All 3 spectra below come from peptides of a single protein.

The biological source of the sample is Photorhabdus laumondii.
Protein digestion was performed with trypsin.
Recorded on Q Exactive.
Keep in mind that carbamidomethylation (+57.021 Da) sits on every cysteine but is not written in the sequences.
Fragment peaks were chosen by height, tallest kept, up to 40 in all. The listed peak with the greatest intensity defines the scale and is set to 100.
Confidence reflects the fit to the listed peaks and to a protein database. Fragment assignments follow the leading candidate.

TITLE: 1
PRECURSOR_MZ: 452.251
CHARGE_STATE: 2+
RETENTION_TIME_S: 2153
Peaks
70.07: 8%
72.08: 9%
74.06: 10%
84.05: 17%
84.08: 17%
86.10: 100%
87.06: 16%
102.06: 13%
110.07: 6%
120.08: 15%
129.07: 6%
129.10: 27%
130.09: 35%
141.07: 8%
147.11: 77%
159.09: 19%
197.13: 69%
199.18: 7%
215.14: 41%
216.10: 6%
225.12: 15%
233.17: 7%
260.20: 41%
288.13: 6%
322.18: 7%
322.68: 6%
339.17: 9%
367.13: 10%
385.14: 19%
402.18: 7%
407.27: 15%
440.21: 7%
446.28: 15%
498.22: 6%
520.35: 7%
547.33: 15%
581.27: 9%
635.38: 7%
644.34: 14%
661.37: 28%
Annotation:
m/z 147.11: y1
m/z 260.20: y2
m/z 446.28: y3
m/z 547.33: y4
m/z 661.37: y5
m/z 129.10: y1-H2O
m/z 130.09: y1-NH3
m/z 644.34: y5-NH3
m/z 322.18: y5-H2O²⁺
m/z 322.68: y5-NH3²⁺
m/z 225.12: b2-H2O
m/z 339.17: b3-H2O
m/z 440.21: b4-H2O
m/z 102.06: a1
m/z 215.14: a2
m/z 216.10: internal NT
m/z 288.13: internal TW
m/z 402.18: internal NTW
m/z 74.06: T immonium
m/z 84.05: E-H2O immonium
m/z 84.08: K-NH3 immonium
m/z 86.10: L/I immonium
m/z 87.06: N immonium
m/z 159.09: W immonium
Best candidate: ELNTWLK - very strong

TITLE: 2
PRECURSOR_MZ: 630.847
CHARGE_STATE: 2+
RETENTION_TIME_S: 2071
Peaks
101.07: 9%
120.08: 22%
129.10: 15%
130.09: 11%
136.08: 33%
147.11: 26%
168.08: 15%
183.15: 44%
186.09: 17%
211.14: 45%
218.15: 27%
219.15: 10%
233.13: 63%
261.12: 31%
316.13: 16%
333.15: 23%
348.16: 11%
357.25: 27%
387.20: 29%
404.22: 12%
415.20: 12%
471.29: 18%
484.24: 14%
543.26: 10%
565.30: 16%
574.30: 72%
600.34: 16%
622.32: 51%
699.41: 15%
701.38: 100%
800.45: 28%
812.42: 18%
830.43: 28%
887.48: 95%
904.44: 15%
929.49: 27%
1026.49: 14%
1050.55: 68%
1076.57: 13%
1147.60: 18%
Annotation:
m/z 147.11: y1
m/z 357.25: y3
m/z 471.29: y4
m/z 600.34: y5
m/z 699.41: y6
m/z 800.45: y7
m/z 887.48: y8
m/z 1050.55: y9
m/z 1147.60: y10
m/z 574.30: y10²⁺
m/z 211.14: b2
m/z 904.44: b8
m/z 129.10: y1-H2O
m/z 130.09: y1-NH3
m/z 565.30: y10-H2O²⁺
m/z 183.15: a2
m/z 233.13: internal PY-CO
m/z 261.12: internal PY
m/z 348.16: internal PYS
m/z 136.08: Y immonium
Best candidate: LPYSTVENPIK - very strong
Probable co-eluting peptide: QGFVEPSLADAK, charge 2, m/z 631.32; its peaks: b2 186.09, y2 218.15, b3 333.15, y4 404.22, y7 701.38, y8 830.43, y9 929.49, y10 1076.57

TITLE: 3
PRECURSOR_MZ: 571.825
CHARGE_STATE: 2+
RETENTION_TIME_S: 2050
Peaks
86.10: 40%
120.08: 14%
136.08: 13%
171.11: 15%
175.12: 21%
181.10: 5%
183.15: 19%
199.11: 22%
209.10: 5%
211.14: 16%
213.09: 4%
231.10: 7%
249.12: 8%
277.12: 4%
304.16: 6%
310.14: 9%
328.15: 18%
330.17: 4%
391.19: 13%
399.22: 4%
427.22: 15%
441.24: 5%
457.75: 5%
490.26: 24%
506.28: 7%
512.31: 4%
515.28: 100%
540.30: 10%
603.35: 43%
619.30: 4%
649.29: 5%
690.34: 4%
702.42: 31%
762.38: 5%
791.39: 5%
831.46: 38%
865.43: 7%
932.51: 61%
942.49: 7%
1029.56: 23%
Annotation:
m/z 175.12: y1
m/z 391.19: y3
m/z 490.26: y4
m/z 603.35: y5
m/z 702.42: y6
m/z 831.46: y7
m/z 932.51: y8
m/z 1029.56: y9
m/z 515.28: y9²⁺
m/z 211.14: b2
m/z 540.30: b5
m/z 457.75: y8-H2O²⁺
m/z 506.28: y9-H2O²⁺
m/z 183.15: a2
m/z 512.31: a5
m/z 171.11: internal PT-CO
m/z 181.10: internal PT-H2O
m/z 199.11: internal PT
m/z 213.09: internal TE-H2O
m/z 231.10: internal TE
m/z 310.14: internal PTE-H2O
m/z 328.15: internal PTE
m/z 330.17: internal TEV
m/z 427.22: internal PTEV
m/z 86.10: L/I immonium
Best candidate: IPTEVLVTDR - very strong
Probable co-eluting peptide: AHPDVELYTASIDER, charge 3, m/z 572.61; its peaks: b2 209.10, y2 304.16, y5 619.30, b6 649.29, y6 690.34, b7 762.38, y7 791.39

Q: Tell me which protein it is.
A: Photorhabdus luminescens subsp. laumondii TTO1 complete genome segment 2/17 (plu0371, Q7N9G5).

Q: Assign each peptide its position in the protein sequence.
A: LPYSTVENPIK (247-257), IPTEVLVTDR (325-334), ELNTWLK (422-428).

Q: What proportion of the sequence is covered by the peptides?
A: Together they cover 28 out of 492 residues (6%).